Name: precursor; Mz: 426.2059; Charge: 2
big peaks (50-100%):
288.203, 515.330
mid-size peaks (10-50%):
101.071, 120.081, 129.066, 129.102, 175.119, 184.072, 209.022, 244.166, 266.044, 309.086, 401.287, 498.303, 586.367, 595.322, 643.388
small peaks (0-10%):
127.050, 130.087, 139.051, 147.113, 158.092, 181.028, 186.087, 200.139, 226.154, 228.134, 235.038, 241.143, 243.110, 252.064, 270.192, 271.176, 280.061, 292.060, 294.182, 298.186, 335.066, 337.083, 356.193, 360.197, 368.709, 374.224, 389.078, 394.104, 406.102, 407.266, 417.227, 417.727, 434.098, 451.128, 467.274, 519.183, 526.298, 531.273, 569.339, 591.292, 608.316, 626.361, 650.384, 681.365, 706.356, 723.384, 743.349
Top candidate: GC(triox)GANILR [90%]
PTMs: trioxidation on C2
Chemical formula: C32H58N12O13S
Bonds covered: 6 of 7
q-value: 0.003
Measured neutral mass: 850.397 Da
Annotated peaks:
101.071  internal GA-28
129.066  internal GA
158.092  y1-17
175.119  y1
181.028  a2
186.087  internal AN
200.139  internal NI-28
209.022  b2
228.134  internal NI
243.110  internal GAN
266.044  b3
270.192  y2-18
271.176  y2-17
280.061  internal C(triox)GA
288.203  y2
309.086  a4
337.083  b4
356.193  internal GANI
394.104  internal C(triox)GAN
401.287  y3
434.098  b5-17
451.128  b5
498.303  y4-17
515.330  y4
569.339  y5-17
586.367  y5
626.361  y6-17
643.388  y6

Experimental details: Sample origin: Saccharomyces cerevisiae. Sample conditions: material: mitochondria. Proteolysis: trypsin. The instrument was Orbitrap Exploris 480.